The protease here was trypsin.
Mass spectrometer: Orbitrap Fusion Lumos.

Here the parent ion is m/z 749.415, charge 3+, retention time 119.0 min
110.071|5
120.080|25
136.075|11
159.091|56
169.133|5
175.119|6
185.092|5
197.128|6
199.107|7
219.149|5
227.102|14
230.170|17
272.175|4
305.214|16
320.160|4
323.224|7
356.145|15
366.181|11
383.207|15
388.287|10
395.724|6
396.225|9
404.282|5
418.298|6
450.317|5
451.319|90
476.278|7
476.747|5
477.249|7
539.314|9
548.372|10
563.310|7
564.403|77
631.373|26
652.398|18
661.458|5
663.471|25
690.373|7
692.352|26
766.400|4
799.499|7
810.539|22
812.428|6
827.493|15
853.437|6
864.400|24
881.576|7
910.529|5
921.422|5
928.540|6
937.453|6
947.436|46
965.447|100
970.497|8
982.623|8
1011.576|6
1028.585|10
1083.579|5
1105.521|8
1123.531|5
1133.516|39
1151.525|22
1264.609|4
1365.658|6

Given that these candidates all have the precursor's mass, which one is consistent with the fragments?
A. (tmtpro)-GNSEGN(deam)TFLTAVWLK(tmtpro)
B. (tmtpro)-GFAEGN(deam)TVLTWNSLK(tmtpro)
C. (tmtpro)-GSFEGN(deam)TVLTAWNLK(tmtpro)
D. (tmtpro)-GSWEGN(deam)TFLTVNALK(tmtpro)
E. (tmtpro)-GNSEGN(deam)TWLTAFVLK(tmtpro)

Best fit: E
The b and y ion matches total 7 for A, 4 for B, 2 for C, 2 for D and 14 for E.

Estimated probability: 98%
Fragment annotation:
m/z 120.080: immonium F
m/z 159.091: immonium W
m/z 305.214: tag ion
m/z 320.160: internal TAF
m/z 451.319: y1
m/z 476.278: b2
m/z 563.310: b3
m/z 564.403: y2
m/z 663.471: y3
m/z 692.352: b4
m/z 810.539: y4
m/z 864.400: b6
m/z 881.576: y5
m/z 937.453: a7
m/z 947.436: b7-H2O
m/z 965.447: b7
m/z 982.623: y6
m/z 1123.531: a8
m/z 1133.516: b8-H2O
m/z 1151.525: b8
m/z 1264.609: b9
m/z 1365.658: b10